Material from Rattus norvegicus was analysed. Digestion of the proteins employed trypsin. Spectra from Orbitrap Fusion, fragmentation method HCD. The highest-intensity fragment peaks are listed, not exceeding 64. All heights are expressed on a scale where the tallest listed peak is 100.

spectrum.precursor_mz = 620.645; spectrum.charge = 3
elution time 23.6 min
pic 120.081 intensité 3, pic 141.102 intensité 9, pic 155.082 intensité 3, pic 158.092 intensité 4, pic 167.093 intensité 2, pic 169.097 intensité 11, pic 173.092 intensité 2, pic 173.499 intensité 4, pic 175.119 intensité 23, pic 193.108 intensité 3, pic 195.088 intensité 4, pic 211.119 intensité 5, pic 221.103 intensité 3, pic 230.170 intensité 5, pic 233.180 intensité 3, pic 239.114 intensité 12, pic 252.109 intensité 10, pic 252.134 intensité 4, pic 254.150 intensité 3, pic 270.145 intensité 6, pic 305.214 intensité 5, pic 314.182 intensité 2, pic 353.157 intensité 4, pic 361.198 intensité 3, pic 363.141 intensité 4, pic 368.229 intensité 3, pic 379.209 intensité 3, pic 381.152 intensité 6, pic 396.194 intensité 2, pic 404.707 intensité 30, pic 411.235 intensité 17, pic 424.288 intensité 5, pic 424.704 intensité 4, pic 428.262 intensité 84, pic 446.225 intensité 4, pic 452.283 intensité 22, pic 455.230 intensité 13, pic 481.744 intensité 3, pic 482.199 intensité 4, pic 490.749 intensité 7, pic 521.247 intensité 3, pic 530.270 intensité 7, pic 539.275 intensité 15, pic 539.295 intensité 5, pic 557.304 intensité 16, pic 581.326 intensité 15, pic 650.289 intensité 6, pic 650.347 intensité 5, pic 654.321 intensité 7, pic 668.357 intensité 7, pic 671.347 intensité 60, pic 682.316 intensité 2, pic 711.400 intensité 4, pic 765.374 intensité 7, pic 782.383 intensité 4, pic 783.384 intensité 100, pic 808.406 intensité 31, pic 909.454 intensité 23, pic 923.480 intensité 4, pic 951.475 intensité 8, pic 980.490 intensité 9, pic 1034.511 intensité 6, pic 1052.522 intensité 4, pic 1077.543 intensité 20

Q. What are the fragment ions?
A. 120.08 -> F immonium; 141.10 -> int PA-CO; 155.08 -> int PG; 158.09 -> y1-NH3; 169.10 -> int PA; 173.09 -> int AT; 175.12 -> y1; 211.12 -> int TH-CO; 221.10 -> int TH-H2O; 239.11 -> int TH; 252.11 -> int HN; 252.13 -> int PAT-H2O; 254.15 -> int PGV; 270.15 -> int PAT; 305.21 -> tag ion; 314.18 -> y3-NH3; 353.16 -> int THN; 363.14 -> int HNE-H2O; 381.15 -> int HNE; 396.19 -> y7-NH3^2; 404.71 -> y7^2; 411.24 -> y4-NH3; 424.29 -> a1; 428.26 -> y4; 446.23 -> y8-H2O^2; 452.28 -> b1; 455.23 -> y8^2; 481.74 -> y9-H2O^2; 482.20 -> int THNE; 490.75 -> y9^2; 521.25 -> int PATHN; 530.27 -> y10-H2O^2; 539.28 -> y10^2; 539.30 -> y5-H2O; 557.30 -> y5; 581.33 -> b2; 650.29 -> int PATHNE; 650.35 -> b3-H2O; 654.32 -> y6-NH3; 668.36 -> b3; 671.35 -> y6; 783.38 -> b4; 808.41 -> y7; 909.45 -> y8; 923.48 -> a6; 951.48 -> b6; 980.49 -> y9; 1034.51 -> b7-H2O; 1052.52 -> b7; 1077.54 -> y10

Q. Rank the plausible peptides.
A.
1. (tmtpro)-FESDPATHNEPGVR, 99%

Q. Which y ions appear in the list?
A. y1, y4, y5, y6, y7, y8, y9 and y10.